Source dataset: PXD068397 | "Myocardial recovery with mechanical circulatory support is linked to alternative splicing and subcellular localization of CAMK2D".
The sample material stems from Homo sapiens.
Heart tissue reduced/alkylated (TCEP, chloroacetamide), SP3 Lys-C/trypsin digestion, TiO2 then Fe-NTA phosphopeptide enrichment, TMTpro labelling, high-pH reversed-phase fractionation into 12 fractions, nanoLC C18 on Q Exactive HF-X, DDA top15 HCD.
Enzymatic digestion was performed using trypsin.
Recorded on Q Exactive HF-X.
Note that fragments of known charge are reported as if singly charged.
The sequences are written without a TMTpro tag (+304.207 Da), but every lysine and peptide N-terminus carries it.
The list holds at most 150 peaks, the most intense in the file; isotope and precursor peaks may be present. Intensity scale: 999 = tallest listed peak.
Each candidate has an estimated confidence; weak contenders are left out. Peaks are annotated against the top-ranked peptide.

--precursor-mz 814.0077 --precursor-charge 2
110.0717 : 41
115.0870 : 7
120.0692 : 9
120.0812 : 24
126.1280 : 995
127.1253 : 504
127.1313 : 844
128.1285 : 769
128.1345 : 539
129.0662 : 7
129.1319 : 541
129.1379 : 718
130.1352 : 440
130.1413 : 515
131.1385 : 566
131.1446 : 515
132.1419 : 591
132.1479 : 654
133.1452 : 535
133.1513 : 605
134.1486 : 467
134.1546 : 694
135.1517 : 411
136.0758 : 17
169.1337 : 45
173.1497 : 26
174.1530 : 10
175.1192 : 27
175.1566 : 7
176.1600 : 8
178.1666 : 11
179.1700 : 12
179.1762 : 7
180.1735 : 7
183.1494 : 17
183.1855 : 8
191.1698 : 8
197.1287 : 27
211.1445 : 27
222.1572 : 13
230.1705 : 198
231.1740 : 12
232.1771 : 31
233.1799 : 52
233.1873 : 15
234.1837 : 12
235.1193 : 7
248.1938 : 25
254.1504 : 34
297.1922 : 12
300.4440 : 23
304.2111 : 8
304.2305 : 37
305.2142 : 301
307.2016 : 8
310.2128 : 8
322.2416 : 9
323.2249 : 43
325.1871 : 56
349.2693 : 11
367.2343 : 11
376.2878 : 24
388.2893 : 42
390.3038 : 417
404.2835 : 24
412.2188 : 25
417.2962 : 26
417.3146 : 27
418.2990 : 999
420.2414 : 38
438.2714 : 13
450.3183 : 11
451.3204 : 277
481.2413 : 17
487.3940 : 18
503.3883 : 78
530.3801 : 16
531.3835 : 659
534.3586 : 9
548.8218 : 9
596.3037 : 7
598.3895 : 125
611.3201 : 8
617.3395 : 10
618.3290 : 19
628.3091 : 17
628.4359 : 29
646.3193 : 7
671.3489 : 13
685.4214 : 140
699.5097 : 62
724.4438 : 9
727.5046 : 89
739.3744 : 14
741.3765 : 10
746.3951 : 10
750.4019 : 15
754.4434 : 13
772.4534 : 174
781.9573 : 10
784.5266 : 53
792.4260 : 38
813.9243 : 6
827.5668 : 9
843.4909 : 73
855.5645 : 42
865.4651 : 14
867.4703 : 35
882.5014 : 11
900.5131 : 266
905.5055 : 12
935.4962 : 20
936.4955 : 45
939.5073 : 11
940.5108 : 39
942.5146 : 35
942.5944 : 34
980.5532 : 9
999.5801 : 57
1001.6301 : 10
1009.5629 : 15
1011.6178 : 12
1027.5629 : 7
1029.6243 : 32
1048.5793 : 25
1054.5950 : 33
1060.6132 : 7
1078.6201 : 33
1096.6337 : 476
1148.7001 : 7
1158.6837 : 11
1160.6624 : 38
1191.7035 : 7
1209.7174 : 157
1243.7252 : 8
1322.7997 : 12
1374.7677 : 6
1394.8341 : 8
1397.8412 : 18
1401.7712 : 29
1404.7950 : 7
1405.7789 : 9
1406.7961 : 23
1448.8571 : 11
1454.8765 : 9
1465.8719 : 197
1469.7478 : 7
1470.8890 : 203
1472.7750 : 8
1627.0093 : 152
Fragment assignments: y1 at 451.3204, y2 at 598.3895, y3 at 685.4214, y4 at 772.4534, y5 at 843.4909, y6 at 900.5131, y7 at 999.5801, y8 at 1096.6337, y8(2+) at 548.8218, y9 at 1209.7174, b1 at 418.2990, b2 at 531.3835, b3 at 628.4359, b4 at 727.5046, b5 at 784.5266, b6 at 855.5645, b7 at 942.5944, b8 at 1029.6243, y4-H2O at 754.4434, y6-H2O at 882.5014, y8-H2O at 1078.6201, y9-H2O at 1191.7035, b8-H2O at 1011.6178, b9-H2O at 1158.6837, a1 at 390.3038, a2 at 503.3883, a4 at 699.5097, a6 at 827.5668, a8 at 1001.6301, parent at 1627.0093, GA internal at 129.0662, PV-CO internal at 169.1337, LP-CO internal at 183.1494, PV internal at 197.1287, LP internal at 211.1445, PVG internal at 254.1504, LPV internal at 310.2128, PVGA internal at 325.1871, LPVG internal at 367.2343, PVGAS internal at 412.2188, imm(F) at 120.0812, intact tag at 305.2142, reporter ion at 126.1280, reporter ion at 127.1253, reporter ion at 127.1313, reporter ion at 128.1285, reporter ion at 128.1345, reporter ion at 129.1319, reporter ion at 129.1379, reporter ion at 130.1352, reporter ion at 130.1413, reporter ion at 131.1385, reporter ion at 131.1446, reporter ion at 132.1419, reporter ion at 132.1479, reporter ion at 133.1452, reporter ion at 133.1513, reporter ion at 134.1486, reporter ion at 134.1546, reporter ion at 135.1517
Candidates: {"ILPVGASSFK": "99%"}
Modified residues: only the fixed ones
Elemental formula: C64[13C]14H129N13[15N]4O19
Calculated monoisotopic mass: 1626.0002 Da
Share of listed intensity explained: 88%
Taxon: Homo sapiens
Order taken from the database: none